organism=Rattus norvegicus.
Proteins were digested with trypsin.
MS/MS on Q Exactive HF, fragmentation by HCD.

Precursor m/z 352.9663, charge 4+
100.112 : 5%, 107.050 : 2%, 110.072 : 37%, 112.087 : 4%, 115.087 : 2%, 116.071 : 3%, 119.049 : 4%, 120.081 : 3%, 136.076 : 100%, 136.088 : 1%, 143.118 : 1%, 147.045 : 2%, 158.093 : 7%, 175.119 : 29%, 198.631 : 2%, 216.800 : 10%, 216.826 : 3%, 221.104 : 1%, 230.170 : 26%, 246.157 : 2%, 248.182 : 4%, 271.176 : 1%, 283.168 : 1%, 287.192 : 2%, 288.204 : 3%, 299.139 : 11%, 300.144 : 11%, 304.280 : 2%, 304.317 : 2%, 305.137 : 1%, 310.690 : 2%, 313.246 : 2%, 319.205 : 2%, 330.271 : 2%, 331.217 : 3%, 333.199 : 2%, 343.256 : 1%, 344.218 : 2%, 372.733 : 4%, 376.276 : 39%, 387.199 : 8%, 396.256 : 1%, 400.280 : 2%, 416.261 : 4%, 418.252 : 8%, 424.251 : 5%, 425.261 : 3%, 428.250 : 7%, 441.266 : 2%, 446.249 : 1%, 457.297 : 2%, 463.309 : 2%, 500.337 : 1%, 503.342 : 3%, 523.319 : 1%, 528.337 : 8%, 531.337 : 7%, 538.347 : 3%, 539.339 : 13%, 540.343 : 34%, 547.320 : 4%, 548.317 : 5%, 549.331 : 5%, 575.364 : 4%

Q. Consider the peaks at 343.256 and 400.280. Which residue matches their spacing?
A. The difference is 57.024, which corresponds to glycine (G), residue mass 57.021.

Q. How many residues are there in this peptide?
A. Residues: 8.

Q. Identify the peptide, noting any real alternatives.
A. (tmt)-IGQHK(tmt)PDR
Conf.: 99%

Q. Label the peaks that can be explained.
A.
| m/z | ion |
|---|---|
| 110.072 | Imm-H |
| 175.119 | y1 |
| 230.170 | cleaved tag |
| 387.199 | y3 |
| 528.337 | b3 |
| 158.093 | y1-NH3 |
| 112.087 | Imm-R-NH3 |
| 372.733 | y4^2 |
| 400.280 | b2 |
| 441.266 | y5^2 |
| 333.199 | b4^2 |
| 343.256 | b1 |
| 500.337 | a3 |

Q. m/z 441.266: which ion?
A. It is y5^2 at m/z 441.266: the last 5 residues (HKPDR), charge 2+.